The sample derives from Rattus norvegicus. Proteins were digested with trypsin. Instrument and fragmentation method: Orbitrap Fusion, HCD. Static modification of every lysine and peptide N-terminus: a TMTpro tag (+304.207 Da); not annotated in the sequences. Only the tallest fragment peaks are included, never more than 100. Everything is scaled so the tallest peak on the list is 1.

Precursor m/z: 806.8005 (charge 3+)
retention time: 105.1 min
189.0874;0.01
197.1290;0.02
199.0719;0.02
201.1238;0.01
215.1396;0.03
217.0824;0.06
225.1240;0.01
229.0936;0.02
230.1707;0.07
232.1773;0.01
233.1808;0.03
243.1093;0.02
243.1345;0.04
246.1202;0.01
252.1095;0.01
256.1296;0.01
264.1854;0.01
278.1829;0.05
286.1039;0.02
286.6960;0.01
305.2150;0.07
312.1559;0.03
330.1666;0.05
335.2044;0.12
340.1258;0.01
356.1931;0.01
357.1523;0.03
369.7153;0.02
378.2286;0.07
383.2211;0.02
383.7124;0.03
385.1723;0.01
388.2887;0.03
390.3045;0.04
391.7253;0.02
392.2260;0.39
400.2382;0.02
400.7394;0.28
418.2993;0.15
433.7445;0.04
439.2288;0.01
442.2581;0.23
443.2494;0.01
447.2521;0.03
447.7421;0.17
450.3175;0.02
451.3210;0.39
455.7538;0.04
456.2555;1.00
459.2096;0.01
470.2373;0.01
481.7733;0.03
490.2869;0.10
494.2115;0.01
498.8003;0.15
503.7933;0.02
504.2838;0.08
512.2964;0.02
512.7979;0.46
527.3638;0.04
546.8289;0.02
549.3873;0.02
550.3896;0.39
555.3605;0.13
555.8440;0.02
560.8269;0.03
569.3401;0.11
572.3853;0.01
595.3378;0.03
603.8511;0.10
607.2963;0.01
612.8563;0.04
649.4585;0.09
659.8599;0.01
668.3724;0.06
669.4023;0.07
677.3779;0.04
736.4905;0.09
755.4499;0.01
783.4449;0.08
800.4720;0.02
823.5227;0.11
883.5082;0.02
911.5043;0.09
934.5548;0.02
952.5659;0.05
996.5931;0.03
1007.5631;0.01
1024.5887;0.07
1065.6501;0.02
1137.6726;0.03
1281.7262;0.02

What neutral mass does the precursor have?
2417.380 Da, from (m/z − 1.00728) × 3.

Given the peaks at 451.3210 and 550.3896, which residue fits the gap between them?
The difference is 99.0686, which corresponds to valine (V), residue mass 99.0684.

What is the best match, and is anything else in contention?
LHNNQLISELESSVVK
Probability correct: 99%
Competing matches: nothing close

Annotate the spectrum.
* 189.0874 = int. SE-CO
* 199.0719 = int. SE-H2O
* 201.1238 = int. IS
* 215.1396 = int. EL-CO
* 217.0824 = int. SE
* 225.1240 = int. EL-H2O
* 229.0936 = int. NN
* 243.1093 = int. NQ
* 243.1345 = int. EL
* 252.1095 = int. HN
* 278.1829 = b2^2
* 305.2150 = tag ion
* 312.1559 = int. ISE-H2O
* 330.1666 = int. ISE
* 335.2044 = b3^2
* 356.1931 = int. NQL
* 357.1523 = int. NNQ
* 383.2211 = b4-H2O^2
* 383.7124 = b4-NH3^2
* 390.3045 = a1
* 392.2260 = b4^2
* 418.2993 = b1
* 443.2494 = int. LISE
* 447.2521 = b5-H2O^2
* 447.7421 = b5-NH3^2
* 451.3210 = y1
* 456.2555 = b5^2
* 459.2096 = int. SELE
* 470.2373 = int. NNQL
* 494.2115 = int. HNNQ
* 503.7933 = b6-H2O^2
* 504.2838 = b6-NH3^2
* 512.7979 = b6^2
* 527.3638 = a2
* 550.3896 = y2
* 555.3605 = b2
* 560.8269 = b7-NH3^2
* 569.3401 = b7^2
* 603.8511 = b8-H2O^2
* 612.8563 = b8^2
* 649.4585 = y3
* 668.3724 = b9-H2O^2
* 669.4023 = b3
* 677.3779 = b9^2
* 736.4905 = y4
* 755.4499 = a4
* 783.4449 = b4
* 823.5227 = y5
* 883.5082 = a5
* 911.5043 = b5
* 934.5548 = y6-H2O
* 952.5659 = y6
* 996.5931 = a6
* 1007.5631 = b6-NH3
* 1024.5887 = b6
* 1065.6501 = y7
* 1137.6726 = b7
* 1281.7262 = y9